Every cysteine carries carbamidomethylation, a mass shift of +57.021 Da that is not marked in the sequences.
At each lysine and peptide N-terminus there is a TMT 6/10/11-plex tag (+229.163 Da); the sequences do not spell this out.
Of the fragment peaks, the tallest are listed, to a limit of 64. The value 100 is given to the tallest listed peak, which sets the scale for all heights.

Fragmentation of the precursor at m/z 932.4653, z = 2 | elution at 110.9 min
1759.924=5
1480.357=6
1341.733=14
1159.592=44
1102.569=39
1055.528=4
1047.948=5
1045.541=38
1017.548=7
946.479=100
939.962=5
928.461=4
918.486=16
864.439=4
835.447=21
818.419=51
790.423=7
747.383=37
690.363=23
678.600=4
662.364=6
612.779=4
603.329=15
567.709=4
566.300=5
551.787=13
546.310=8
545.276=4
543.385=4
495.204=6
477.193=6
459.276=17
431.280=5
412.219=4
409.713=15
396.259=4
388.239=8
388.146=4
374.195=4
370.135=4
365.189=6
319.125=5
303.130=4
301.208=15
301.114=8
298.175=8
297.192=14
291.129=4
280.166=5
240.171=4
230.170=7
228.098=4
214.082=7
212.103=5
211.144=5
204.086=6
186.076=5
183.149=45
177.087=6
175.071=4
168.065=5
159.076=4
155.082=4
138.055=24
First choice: ASASGSGAQVGGPISSGSSA
Probability: 99%
Modifications: only the fixed ones; Formula: C72[13C]4H127N22[15N]O31; Calculated monoisotopic mass: 1862.9173 Da; Intensity explained: 71%; Bonds covered: 14 of 19; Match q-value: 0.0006; Protein: Prelamin-A/C (LMNA, P02545); Measured neutral mass: 1862.916 Da
What each peak is:
946.479 → b9
818.419 → b8
183.149 → internal-PI-CO
1159.592 → b12
1102.569 → b11
1045.541 → b10
747.383 → b7
690.363 → b6
459.276 → b3
918.486 → a9
603.329 → b5
301.208 → b1
298.175 → internal-PIS
546.310 → b4
388.239 → b2
230.170 → whole tag
790.423 → a8
1017.548 → a10
662.364 → a6
177.087 → y2
477.193 → y6-H2O
495.204 → y6
280.166 → internal-PIS-H2O
431.280 → a3
211.144 → internal-PI
212.103 → internal-GGP
319.125 → internal-SSGS
159.076 → y2-H2O
928.461 → b9-H2O
155.082 → internal-GP
303.130 → y4-H2O
175.071 → internal-SS

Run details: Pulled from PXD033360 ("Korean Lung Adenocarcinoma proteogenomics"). Origin (species): Homo sapiens. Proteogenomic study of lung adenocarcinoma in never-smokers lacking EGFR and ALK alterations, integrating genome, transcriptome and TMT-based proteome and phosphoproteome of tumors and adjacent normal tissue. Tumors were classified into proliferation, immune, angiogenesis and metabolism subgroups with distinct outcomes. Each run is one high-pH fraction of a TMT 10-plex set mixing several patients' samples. Sample details: material: lung tissue; clinical group: never-smoker lung adenocarcinoma without EGFR or ALK alteration; extract: tryptic peptides, high-pH reversed-phase fraction, global proteome; fraction: 1. The protein sample was treated with trypsin for digestion. MS/MS on Q Exactive, fragmentation by HCD.